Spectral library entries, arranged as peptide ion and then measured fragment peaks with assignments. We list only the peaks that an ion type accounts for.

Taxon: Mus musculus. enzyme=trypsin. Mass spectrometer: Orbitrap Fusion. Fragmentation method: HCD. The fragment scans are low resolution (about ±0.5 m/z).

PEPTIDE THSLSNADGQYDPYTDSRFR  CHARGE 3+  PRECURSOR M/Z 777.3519
```text
(136.16, 0.04) (immonium Y)
(175.16, 0.08) (y1)
(211.13, 0.06) (a2)
(239.18, 0.53) (b2)
(283.37, 0.13) (y4++)
(308.18, 0.07) (b3-H2O)
(326.22, 0.12) (b3)
(421.28, 0.04) (b4-H2O)
(439.36, 0.03) (b4)
(521.37, 0.62) (y8++)
(565.36, 0.09) (y4)
(566.33, 0.04) (y4 M+1)
(680.43, 0.04) (y5)
(753.13, 0.37) (y12++)
(771.55, 0.30) (p-H2O+++)
(810.66, 0.05) (y13++)
(826.54, 0.05) (b8)
(903.14, 0.10) (y15++)
(946.73, 0.26) (y16++)
(1003.24, 0.29) (y17++)
(1037.76, 0.14) (y18-H2O++)
(1041.54, 0.22) (y8)
(1042.52, 0.11) (y8 M+1)
(1046.77, 1.00) (y18++)
(1139.55, 0.03) (y9-NH3)
(1289.61, 0.06) (b12)
(1290.61, 0.05) (b12 M+1)
```
Match confidence: 99%

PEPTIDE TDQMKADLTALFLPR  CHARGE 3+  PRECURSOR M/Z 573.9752
```text
(173.29, 0.63) (b3++)
(175.27, 0.15) (y1)
(217.21, 0.14) (b2)
(255.28, 0.15) (y2-NH3)
(272.27, 0.23) (y2)
(345.25, 0.11) (b3)
(385.39, 0.32) (y3)
(386.40, 0.09) (y3 M+1)
(459.47, 0.12) (y12+++)
(532.42, 1.00) (y4)
(533.41, 0.35) (y4 M+1)
(645.51, 0.52) (y5)
(646.50, 0.21) (y5 M+1)
(668.46, 0.11) (b12++)
(679.49, 0.07) (y12-H2O++)
(716.51, 0.39) (y6)
(717.49, 0.19) (y6 M+1)
(817.54, 0.11) (y7)
(903.50, 0.10) (b8)
(904.47, 0.06) (b8 M+1)
(986.48, 0.08) (b9-H2O)
(1057.51, 0.06) (b10-H2O)
(1075.53, 0.14) (b10)
(1076.50, 0.09) (b10 M+1)
(1116.63, 0.03) (y10)
```
Match confidence: 99%

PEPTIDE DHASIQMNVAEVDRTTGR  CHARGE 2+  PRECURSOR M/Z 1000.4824
```text
(175.13, 0.07) (y1)
(253.14, 0.04) (b2)
(324.14, 0.05) (b3)
(393.15, 0.02) (b4-H2O)
(411.25, 0.04) (b4)
(412.29, 0.01) (b4 M+1)
(434.18, 0.02) (y4)
(506.24, 0.02) (b5-H2O)
(590.34, 0.10) (y5)
(591.42, 0.03) (y5 M+1)
(652.29, 0.02) (b6)
(943.29, 1.00) (y17++)
(991.83, 0.32) (p-H2O++)
(1410.65, 0.02) (b13)
```
Match confidence: 99%

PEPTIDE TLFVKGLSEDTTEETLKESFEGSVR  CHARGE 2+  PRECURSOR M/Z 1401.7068
```text
(175.13, 0.44) (y1)
(187.11, 0.36) (a2)
(215.12, 0.53) (b2)
(274.10, 0.18) (y2)
(362.20, 1.00) (b3)
(363.10, 0.24) (b3 M+1)
(418.35, 0.29) (y4)
(433.20, 0.17) (a4)
(461.31, 0.37) (b4)
(628.35, 0.16) (b6-H2O)
(646.38, 0.30) (b6)
(759.44, 0.49) (b7)
(760.48, 0.27) (b7 M+1)
(781.45, 0.63) (y7)
(910.45, 0.26) (y8)
(1038.51, 0.28) (y9)
(1090.65, 0.40) (b10)
(1107.69, 0.37) (y20++)
(1151.50, 0.31) (y10)
(1171.84, 0.78) (y21++)
```
Match confidence: 99%

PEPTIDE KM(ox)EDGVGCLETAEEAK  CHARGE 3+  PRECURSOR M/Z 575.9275
```text
(129.17, 1.00) (y1-H2O)
(147.15, 0.41) (y1)
(200.17, 0.34) (y2-H2O)
(218.17, 0.24) (y2)
(258.15, 0.19) (b2-H2O)
(324.85, 0.18) (y6++)
(347.16, 0.15) (y3)
(367.38, 0.17) (b7++)
(476.25, 0.38) (y4)
(547.31, 0.42) (y5)
(648.38, 0.91) (y6)
(649.41, 0.32) (y6 M+1)
(676.39, 0.32) (b6)
(733.49, 0.37) (b7)
(759.41, 0.37) (y7-H2O)
(777.36, 0.69) (y7)
(778.50, 0.34) (y7 M+1)
(818.32, 0.16) (b8-H2O)
(836.35, 0.48) (b8)
(837.41, 0.34) (b8 M+1)
(890.51, 0.20) (y8)
(949.44, 0.14) (b9)
(1050.48, 0.14) (y10)
(1051.65, 0.08) (y10 M+1)
```
Match confidence: 99%